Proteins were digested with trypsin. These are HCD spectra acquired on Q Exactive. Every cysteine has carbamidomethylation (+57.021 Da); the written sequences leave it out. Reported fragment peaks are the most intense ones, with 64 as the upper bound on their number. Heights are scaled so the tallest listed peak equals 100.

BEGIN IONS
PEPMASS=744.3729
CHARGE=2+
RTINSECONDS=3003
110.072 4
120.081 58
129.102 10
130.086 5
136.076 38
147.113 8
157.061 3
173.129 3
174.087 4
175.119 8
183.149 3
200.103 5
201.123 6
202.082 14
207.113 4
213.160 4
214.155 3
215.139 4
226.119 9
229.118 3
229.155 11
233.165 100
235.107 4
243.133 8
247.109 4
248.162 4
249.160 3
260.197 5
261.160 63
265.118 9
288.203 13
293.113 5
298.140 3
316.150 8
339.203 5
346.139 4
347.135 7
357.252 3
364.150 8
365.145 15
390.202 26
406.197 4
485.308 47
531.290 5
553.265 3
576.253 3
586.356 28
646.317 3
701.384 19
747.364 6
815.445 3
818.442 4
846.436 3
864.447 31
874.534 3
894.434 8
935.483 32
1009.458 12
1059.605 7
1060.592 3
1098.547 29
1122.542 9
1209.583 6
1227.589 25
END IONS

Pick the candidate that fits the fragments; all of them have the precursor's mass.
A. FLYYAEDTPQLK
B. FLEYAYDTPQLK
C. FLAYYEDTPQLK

Candidate B. Matches (b and y ions) = 7 for A, 12 for B and 7 for C.

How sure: 99%
Ions assigned:
120.081	imm F
129.102	y1-H2O
130.086	y1-NH3
136.076	imm Y
147.113	y1
207.113	int YA-CO
215.139	int LE-CO
226.119	int PQ
233.165	a2
235.107	int YA
243.133	int LE
260.197	y2
261.160	b2
265.118	int EY-CO
293.113	int EY
339.203	int PQL
346.139	int EYA-H2O
364.150	int EYA
390.202	b3
406.197	int LEY
485.308	y4
553.265	b4
586.356	y5
701.384	y6
846.436	y7-H2O
864.447	y7
935.483	y8
1098.547	y9
1209.583	y10-H2O
1227.589	y10